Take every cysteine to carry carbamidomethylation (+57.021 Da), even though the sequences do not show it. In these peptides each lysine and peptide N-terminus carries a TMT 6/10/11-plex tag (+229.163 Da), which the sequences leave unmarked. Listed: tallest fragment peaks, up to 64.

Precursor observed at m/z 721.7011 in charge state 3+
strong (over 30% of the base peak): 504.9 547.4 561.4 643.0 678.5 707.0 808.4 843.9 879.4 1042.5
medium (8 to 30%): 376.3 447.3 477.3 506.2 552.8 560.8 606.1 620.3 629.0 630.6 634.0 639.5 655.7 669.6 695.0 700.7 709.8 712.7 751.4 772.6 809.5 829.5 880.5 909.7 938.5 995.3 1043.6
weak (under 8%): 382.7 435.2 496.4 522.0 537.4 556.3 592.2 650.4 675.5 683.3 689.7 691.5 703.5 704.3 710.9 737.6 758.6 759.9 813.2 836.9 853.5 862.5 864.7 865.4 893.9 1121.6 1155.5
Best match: GLHLNEDIYAGMNAM(ox)LR [0.99]
PTMs: oxidation on M15 | Chemical formula: C90[13C]4H152N25[15N]O28S2 | Calculated monoisotopic mass: 2162.0815 Da | Share of listed intensity explained: 70% | Species: Saccharomyces cerevisiae | Precursor neutral mass: 2162.081 Da | Stretches of unproven order: G1-H3
Ion assignments: 376.3: y_6²⁺, 382.7: b_5²⁺, 435.2: y_3, 447.3: b_6²⁺, 504.9: b_7²⁺, 506.2: y_4, 522.0: y_9²⁺, 537.4: b_3, 561.4: b_8²⁺, 620.3: y_5, 634.0: b_9-H2O²⁺, 643.0: b_9²⁺, 650.4: b_4, 678.5: b_10²⁺, 700.7: y_12²⁺, 707.0: b_11²⁺, 751.4: y_6, 772.6: b_12²⁺, 808.4: y_7, 809.5: y_7 M+1, 829.5: b_13²⁺, 879.4: y_8, 880.5: y_8 M+1, 938.5: b_15²⁺, 995.3: b_16²⁺, 1042.5: y_9, 1043.6: y_9 M+1, 1121.6: b_8, 1155.5: y_10

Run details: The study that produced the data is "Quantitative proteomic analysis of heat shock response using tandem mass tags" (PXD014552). Species of origin: Saccharomyces cerevisiae. Reduction (TCEP), alkylation (iodoacetamide), chloroform-methanol cleanup, trypsin digestion, Sep-Pak desalting, TMT 2-plex labelling, basic-pH C18 fractionation into super-fractions, nano-LC C18 on Orbitrap Fusion/Lumos with CID MS2 ion trap and SPS-HCD MS3 (multinotch). Fragment tolerance: 0.5 m/z.